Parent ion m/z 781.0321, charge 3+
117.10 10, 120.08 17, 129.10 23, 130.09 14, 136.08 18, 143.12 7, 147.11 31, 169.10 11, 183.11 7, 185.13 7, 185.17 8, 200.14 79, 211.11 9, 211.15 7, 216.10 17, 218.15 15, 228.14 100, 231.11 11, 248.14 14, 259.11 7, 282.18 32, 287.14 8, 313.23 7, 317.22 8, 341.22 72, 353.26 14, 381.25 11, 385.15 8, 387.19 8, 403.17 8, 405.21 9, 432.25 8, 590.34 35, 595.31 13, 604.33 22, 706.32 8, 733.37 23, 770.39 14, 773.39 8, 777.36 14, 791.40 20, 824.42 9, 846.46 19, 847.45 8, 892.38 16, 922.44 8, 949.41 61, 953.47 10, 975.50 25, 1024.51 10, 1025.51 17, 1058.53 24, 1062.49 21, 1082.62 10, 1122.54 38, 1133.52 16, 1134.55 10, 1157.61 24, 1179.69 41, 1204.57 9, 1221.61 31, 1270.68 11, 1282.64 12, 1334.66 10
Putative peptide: VQLADTYMSQAALGDANQDAMK
Assignment confidence: firm
Calculated monoisotopic mass: 2340.0726 Da
Error: +0.8 ppm
Backbone bonds with an ion: 12 of 21
Order not fixed by the main ion series: V1-Q2, A4-Y7, S9-Q10, N17-M21
Assigned peaks: y1-H2O = 129.10, y1-NH3 = 130.09, imm Y = 136.08, y1 = 147.11, int. LA = 185.13, a2 = 200.14, b2-NH3 = 211.11, int. SQ = 216.10, b2 = 228.14, int. SQA = 287.14, a3 = 313.23, b3 = 341.22, y6 = 706.32, b7-H2O = 773.39, y7 = 777.36, b7 = 791.40, y8 = 892.38, b8 = 922.44, y9 = 949.41, y10 = 1062.49, y11 = 1133.52, y12 = 1204.57

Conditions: The protein sample was treated with trypsin for digestion. Note that fragmentation was by HCD.